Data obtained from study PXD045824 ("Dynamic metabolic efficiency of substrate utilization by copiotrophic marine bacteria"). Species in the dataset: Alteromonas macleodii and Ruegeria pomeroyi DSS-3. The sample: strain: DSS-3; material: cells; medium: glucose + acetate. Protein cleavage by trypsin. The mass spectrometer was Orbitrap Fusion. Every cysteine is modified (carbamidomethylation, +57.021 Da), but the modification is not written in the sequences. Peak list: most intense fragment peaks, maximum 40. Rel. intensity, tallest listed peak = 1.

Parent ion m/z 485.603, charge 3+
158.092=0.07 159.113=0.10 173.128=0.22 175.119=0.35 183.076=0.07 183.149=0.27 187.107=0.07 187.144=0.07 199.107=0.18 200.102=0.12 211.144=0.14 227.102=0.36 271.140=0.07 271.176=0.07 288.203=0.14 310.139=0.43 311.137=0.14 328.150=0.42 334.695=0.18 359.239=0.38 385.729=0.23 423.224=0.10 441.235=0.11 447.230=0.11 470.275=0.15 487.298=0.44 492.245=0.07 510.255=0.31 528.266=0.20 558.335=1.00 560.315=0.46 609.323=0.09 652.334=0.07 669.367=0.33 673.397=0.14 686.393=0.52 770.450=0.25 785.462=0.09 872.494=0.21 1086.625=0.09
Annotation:
- y1, 175.119
- y2, 288.203
- y3, 359.239
- y4, 487.298
- y5, 558.335
- y6, 686.393
- y7, 785.462
- y8, 872.494
- y10, 1086.625
- y1-NH3, 158.092
- y2-NH3, 271.176
- y4-NH3, 470.275
- y6-NH3, 669.367
- b7-H2O, 652.334
- internal SV-CO, 159.113
- internal SV, 187.107
- internal PE-CO, 199.107
- internal QA, 200.102
- internal PE, 227.102
- internal AQA, 271.140
- internal PET-H2O, 310.139
- internal PET, 328.150
- internal PETI, 441.235
- internal PETIS, 528.266
Matches:
1) AAPETISVQAQALR - 0.99
Formula: C62H107N19O21; Monoisotopic mass: 1453.7889 Da; Bonds covered: 9 of 13; Precursor neutral mass: 1453.787 Da
Further peaks fit a co-eluting peptide: SIPILNTGR, charge 2, m/z 485.79; its peaks: y4 447.230, y5 560.315, y6 673.397, y7 770.450